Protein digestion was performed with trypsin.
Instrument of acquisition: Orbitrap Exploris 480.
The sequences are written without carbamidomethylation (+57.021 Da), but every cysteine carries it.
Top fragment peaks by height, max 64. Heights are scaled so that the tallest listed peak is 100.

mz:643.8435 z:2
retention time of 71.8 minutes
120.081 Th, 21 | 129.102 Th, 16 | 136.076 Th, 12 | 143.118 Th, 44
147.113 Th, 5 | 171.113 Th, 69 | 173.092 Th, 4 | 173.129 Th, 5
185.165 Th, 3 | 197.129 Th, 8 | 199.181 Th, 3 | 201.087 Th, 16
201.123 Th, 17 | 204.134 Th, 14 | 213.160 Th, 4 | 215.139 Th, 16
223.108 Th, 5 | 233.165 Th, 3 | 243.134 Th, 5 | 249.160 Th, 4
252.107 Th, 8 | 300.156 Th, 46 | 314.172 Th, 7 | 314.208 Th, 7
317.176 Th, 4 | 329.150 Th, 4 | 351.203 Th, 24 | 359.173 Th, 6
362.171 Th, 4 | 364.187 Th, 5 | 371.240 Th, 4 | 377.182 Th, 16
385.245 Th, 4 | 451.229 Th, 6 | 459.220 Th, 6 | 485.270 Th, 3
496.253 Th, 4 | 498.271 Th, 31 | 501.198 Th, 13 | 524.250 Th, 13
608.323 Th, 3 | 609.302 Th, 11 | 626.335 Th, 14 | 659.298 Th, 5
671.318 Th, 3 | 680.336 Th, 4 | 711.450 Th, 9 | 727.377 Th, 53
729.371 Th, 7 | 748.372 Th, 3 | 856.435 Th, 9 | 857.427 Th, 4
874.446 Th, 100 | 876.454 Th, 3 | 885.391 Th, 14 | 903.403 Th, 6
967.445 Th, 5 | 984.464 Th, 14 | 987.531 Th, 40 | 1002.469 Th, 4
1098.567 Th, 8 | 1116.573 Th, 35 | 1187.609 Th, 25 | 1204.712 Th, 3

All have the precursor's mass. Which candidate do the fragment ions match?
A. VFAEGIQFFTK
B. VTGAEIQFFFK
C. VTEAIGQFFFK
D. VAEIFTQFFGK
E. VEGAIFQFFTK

The answer is D. Ion matches (b and y): 2 for A, 3 for B, 3 for C, 12 for D and 2 for E.

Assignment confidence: very high
Ion assignments:
m/z 147.113: y1
m/z 204.134: y2
m/z 351.203: y3
m/z 498.271: y4
m/z 626.335: y5
m/z 727.377: y6
m/z 874.446: y7
m/z 987.531: y8
m/z 1116.573: y9
m/z 1187.609: y10
m/z 171.113: b2
m/z 300.156: b3
m/z 129.102: y1-H2O
m/z 609.302: y5-NH3
m/z 856.435: y7-H2O
m/z 857.427: y7-NH3
m/z 1098.567: y9-H2O
m/z 143.118: a2
m/z 173.092: int AE-CO
m/z 201.087: int AE
m/z 215.139: int EI-CO
m/z 243.134: int EI
m/z 314.172: int AEI
m/z 359.173: int FTQ-H2O
m/z 377.182: int FTQ
m/z 524.250: int FTQF
m/z 120.081: F immonium